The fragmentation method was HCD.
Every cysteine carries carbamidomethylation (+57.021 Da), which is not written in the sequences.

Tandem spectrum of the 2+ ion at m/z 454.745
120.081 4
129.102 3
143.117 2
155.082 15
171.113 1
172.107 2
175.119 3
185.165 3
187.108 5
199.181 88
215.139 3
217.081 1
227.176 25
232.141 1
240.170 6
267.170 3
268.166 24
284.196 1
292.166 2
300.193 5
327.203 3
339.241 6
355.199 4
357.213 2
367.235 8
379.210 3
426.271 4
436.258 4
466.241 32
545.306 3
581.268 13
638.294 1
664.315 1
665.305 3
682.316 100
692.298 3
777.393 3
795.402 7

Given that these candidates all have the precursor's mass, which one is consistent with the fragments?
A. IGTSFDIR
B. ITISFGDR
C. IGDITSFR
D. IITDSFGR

It's D: IITDSFGR. Matched b and y ion counts: 3 for A, 4 for B, 3 for C and 8 for D.

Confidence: very likely
Competing matches: ILTDSFGR - long shot
Fragment matches for the first candidate: Imm-F = 120.08, y1 = 175.12, a2 = 199.18, internal-IT = 215.14, internal-TD = 217.08, b2 = 227.18, y2 = 232.14, y3 = 379.21, y4 = 466.24, y5 = 581.27, y6 = 682.32, y7-H2O = 777.39, y7 = 795.40